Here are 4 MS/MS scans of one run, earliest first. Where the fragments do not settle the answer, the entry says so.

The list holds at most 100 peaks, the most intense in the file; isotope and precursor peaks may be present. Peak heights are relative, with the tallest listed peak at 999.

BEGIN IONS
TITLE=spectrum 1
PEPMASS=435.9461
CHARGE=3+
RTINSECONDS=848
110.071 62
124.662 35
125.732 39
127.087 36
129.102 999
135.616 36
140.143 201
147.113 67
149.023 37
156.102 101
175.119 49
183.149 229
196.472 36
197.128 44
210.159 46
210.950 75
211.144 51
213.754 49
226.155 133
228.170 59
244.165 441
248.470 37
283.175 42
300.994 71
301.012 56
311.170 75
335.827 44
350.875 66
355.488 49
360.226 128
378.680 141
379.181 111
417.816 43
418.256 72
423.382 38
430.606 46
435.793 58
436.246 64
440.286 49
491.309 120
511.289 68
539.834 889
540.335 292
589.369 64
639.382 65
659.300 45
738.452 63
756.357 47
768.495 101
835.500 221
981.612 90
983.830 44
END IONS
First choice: KVPGGVK[Lactyl]KPVPK
Match confidence: 85%
Other possibilities: KVPGGVKK[Lactyl]PVPK 5%
PTMs: lactylation on K7; Protein: Large ribosomal subunit protein eL22 (LOC113211375, A0A6J1T1Q7); Residues: 105-116; Precursor neutral mass: 1304.816 Da
Explained peaks for the leading candidate:
ion	m/z
y1-H2O	129.102
y10^2	539.834
y2	244.165
y10^2+i	540.335
y2-H2O	226.155
y10^3	360.226
y9^2	491.309
y6	768.495
y9	981.612
VPGG internal	311.170
PGGVK[Lactyl] internal	511.289
y1	147.113
PGGVK[Lactyl]K internal	639.382
y11^2	589.369
b7	738.452
b2	228.170
b2-NH3	211.144
y4	440.286
b2-H2O	210.159

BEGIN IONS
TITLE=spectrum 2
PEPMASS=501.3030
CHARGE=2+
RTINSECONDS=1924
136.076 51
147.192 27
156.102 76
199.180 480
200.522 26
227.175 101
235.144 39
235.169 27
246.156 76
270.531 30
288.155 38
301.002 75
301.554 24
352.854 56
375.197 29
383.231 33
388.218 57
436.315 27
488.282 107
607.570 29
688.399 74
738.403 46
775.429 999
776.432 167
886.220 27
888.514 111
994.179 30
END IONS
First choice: IISK[Lactyl]LEAR
Match confidence: 75%
Other possibilities: other 25%
Precursor neutral mass: 1000.591 Da
Explained peaks:
ion	m/z
y6	775.429
a2	199.180
y6+i	776.432
y7	888.514
y4	488.282
b2	227.175
y2	246.156
y5	688.399
y6^2	388.218
SK[Lactyl] internal	288.155
y3	375.197

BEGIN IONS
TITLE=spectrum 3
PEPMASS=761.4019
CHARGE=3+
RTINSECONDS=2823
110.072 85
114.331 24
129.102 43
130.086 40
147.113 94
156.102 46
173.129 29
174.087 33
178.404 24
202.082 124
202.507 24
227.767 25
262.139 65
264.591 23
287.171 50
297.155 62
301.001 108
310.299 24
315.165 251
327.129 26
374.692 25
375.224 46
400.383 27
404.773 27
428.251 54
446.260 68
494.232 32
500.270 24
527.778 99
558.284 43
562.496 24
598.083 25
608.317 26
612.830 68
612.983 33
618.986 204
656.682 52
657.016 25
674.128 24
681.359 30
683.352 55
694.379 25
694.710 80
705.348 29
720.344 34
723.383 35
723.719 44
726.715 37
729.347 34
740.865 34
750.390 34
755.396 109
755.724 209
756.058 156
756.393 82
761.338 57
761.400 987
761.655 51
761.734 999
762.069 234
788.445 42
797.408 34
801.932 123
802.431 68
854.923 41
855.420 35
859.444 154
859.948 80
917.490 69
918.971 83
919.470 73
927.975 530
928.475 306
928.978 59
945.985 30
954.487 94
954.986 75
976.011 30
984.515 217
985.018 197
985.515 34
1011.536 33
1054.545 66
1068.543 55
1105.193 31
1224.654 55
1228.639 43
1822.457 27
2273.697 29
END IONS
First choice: NSLIHDGLAHGLHEAAK[Lactyl]ALDK
Match confidence: 85%
Other possibilities: other 15%
PTMs: lactylation on K17; Protein: 40S ribosomal protein S12 (LOC113208694, A0A6J1SSW2); Residues: 32-52; Precursor neutral mass: 2281.184 Da
Explained peaks:
ion	m/z
precursor^3+i	761.734
precursor^3	761.400
y17^2	927.975
y17^2+i	928.475
b3	315.165
precursor^3+2i	762.069
y18^2	984.515
precursor-NH3^3	755.724
y18^2+i	985.018
precursor-NH3^3+i	756.058
y16^2	859.444
b2	202.082
y15^2	801.932
precursor-H2O^3	755.396
y9^2	527.778
y1	147.113
b18^2	954.487
Imm-H	110.072
b17^2	918.971
precursor-NH3^3+2i	756.393
y16^2+i	859.948
b18^2+i	954.986
b17^2+i	919.470
y8	917.490
y11^2	612.830
y4	446.260
y15^2+i	802.431
y9	1054.545
y2	262.139
b3-H2O	297.155
y17^2+2i	928.978
y11	1224.654
b20^2	1068.543
b13^2	683.352
b4	428.251
y18^3	656.682
a3	287.171
y3	375.224
y20^3+i	723.719
y1-H2O	129.102
b11^2	558.284
b12	1228.639
y7	788.445
y1-NH3	130.086
y20^3	723.383
y18^2+2i	985.515
a2	174.087
y12^2	681.359
y18-NH3^2	976.011
y19^3	694.379
y18^3+i	657.016
K[Lactyl]ALD internal	500.270

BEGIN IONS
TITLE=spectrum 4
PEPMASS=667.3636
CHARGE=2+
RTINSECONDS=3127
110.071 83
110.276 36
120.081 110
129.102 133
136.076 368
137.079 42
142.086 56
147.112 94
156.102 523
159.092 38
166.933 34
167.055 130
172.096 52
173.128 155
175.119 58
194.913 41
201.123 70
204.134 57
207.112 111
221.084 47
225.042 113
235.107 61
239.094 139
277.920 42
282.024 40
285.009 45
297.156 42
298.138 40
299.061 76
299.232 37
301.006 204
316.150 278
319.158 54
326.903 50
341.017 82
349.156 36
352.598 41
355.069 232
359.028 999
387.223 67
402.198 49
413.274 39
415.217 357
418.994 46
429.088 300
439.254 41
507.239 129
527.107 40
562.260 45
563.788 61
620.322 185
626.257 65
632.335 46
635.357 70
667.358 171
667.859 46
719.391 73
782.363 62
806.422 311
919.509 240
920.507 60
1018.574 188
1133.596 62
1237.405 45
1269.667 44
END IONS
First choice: K[Lactyl]DVLSVISTDGK
Match confidence: 90%
PTMs: lactylation on K1; Protein: ATP synthase subunit alpha (LOC113206634, A0A482JNV8); Residues: 518-529; Precursor neutral mass: 1332.713 Da; Termini: one end was not made by the enzyme
Explained peaks:
ion	m/z
b3	415.217
y8	806.422
b2	316.150
y9	919.509
y10	1018.574
y6	620.322
precursor^2	667.358
a1	173.128
y1-H2O	129.102
y5	507.239
y1	147.112
y7	719.391
a3	387.223
y11	1133.596
y9+i	920.507
y2	204.134
y3	319.158
y4-H2O	402.198
precursor^2+i	667.859
b2-H2O	298.138
LSVI internal	413.274

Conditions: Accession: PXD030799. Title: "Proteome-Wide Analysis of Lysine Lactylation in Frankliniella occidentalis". The material is from Frankliniella sp. BIOUG14947-G11. Conditions of this sample: material: whole insect; extract: anti-lactyllysine immunoaffinity enrichment. The peptides result from digestion with trypsin. Tandem mass spectra were obtained on Q Exactive HF by means of HCD fragmentation.